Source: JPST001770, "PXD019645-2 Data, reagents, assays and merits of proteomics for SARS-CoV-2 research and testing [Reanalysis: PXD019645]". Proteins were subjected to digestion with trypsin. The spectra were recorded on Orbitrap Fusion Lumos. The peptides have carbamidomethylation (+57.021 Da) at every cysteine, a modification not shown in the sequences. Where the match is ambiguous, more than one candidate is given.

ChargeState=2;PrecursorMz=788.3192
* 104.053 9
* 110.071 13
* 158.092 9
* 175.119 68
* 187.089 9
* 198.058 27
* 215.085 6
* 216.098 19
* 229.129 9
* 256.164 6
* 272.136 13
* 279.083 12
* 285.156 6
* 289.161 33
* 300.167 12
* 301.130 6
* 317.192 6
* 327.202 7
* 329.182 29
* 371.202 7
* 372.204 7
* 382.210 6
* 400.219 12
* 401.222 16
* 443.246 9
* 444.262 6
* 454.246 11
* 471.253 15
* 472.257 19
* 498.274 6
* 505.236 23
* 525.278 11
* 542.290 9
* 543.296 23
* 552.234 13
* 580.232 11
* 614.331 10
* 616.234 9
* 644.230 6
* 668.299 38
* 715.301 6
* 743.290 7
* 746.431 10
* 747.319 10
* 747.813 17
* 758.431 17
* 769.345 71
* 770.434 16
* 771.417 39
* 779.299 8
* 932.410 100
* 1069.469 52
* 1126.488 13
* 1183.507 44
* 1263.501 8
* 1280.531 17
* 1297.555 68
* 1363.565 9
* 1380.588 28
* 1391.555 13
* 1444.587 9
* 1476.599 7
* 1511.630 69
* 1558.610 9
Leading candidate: MM(+15.99)NGGHYTYSENR
Probability: 70%
Runners-up: M(+15.99)MNGGHYTYSENR - 25%
Ion assignments under the best match: 175.119 [y1+], 289.161 [y2+], 505.236 [y4+], 668.299 [y5+], 769.345 [y6+], 932.410 [y7+], 1069.469 [y8+], 1126.488 [y9+], 1183.507 [y10+], 1297.555 [y11+], 1444.587 [y12+], 279.083 [b2+], 644.230 [b6+], 158.092 [y1-NH3+], 272.136 [y2-NH3+], 1280.531 [y11-NH3+], 1380.588 [y12-CH4SO+], 215.085 [b2-CH4SO+], 580.232 [b6-CH4SO+], 743.290 [b7-CH4SO+], 616.234 [a6+], 301.130 [internal HY], 104.053 [Imm-M], 110.071 [Imm-H]